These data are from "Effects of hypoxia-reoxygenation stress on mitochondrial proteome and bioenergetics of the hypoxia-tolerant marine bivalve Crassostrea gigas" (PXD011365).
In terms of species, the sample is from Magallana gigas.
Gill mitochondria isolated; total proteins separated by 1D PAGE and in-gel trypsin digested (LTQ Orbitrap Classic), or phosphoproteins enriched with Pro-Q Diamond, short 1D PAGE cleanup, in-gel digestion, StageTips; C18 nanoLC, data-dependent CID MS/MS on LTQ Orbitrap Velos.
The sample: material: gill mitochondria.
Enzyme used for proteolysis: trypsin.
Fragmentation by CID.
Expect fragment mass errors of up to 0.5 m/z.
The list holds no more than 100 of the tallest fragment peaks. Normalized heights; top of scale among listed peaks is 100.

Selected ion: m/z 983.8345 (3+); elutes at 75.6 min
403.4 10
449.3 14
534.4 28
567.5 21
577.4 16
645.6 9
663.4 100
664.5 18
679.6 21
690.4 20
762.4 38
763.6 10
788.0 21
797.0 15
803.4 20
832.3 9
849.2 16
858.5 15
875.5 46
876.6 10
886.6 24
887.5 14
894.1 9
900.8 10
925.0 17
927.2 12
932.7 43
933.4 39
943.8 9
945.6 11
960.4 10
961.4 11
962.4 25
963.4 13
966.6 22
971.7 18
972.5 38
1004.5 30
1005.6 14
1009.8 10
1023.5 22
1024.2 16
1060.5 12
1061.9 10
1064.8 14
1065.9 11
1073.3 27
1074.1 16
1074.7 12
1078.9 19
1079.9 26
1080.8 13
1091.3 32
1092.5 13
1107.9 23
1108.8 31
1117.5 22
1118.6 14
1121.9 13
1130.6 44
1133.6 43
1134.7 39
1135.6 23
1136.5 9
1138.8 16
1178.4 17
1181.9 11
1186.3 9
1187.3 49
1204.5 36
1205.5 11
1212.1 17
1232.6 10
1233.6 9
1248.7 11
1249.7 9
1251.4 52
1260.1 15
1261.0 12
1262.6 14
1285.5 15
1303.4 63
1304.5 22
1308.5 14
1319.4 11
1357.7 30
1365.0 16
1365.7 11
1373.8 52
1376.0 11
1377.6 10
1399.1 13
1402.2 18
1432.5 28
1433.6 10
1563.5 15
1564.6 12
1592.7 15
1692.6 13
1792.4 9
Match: QALLTFMVGGPDSKFPEAQEILQNMGK (0.99)
Chemical formula: C131H209N33O40S2; Theoretical neutral mass: 2948.4776 Da; Precursor error: +1.4 ppm; Matched intensity: 30%; Bond coverage: 18 of 26; Precursor neutral mass: 2948.482 Da; Residues whose order the peaks leave open: Q1-A2, P11-F15, P16-A18, G26-K27
Labelled peaks: 1373.8 b25^2, 1251.4 b23^2, 1187.3 b22^2, 1130.6 b21^2, 932.7 y8, 1357.7 y12, 1073.3 y20^2, 1023.5 y19^2, 966.6 y17^2, 679.6 y12^2, 803.4 y7, 690.4 y6, 1402.2 b26^2 or y26-H2O^2, 1212.1 y22^2, 1138.8 y21^2, 577.4 y5, 1592.7 b15, 797.0 b15^2, 1262.6 y23^2, 449.3 y4, 1308.5 b24^2, 1060.5 y9, 1319.4 y24^2, 961.4 b9, 1376.0 y25^2, 945.6 b18^2, 1009.8 b19^2